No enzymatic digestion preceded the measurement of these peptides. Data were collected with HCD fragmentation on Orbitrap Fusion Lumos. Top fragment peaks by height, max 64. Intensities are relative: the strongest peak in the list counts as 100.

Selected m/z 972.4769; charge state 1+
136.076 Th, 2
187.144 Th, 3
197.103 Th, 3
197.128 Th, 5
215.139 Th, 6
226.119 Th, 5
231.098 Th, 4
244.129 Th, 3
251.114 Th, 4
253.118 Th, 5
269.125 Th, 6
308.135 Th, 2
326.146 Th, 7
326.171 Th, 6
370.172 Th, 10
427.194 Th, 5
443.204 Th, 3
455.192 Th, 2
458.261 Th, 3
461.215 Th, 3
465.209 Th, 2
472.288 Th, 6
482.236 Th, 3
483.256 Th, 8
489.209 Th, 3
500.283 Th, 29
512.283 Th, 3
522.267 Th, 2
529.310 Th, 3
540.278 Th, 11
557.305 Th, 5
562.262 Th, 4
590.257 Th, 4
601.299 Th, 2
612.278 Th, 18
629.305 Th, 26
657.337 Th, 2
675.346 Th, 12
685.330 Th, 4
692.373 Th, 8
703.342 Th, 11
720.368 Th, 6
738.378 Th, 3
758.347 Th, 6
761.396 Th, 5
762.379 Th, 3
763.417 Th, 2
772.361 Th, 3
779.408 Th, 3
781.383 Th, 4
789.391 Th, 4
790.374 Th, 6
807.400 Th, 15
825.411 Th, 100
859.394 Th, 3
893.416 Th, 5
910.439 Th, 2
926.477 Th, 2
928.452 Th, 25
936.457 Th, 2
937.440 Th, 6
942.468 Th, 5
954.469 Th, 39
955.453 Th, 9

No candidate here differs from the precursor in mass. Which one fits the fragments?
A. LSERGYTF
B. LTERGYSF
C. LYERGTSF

B, which is LTERGYSF.

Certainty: very high
Fragment annotation: y2 (253.12); y5 (629.31); y6 (758.35); y7 (859.39); b2 (215.14); b4 (500.28); b5 (557.31); b6 (720.37); b7 (807.40); y4-18 (455.19); y5-17 (612.28); b4-17 (483.26); b5-17 (540.28); b6-17 (703.34); b7-18 (789.39); b7-17 (790.37); a2 (187.14); a4 (472.29); a5 (529.31); a6 (692.37); a7 (779.41); p-18 (954.47); p-17 (955.45); internal TE (231.10); imm. Y (136.08)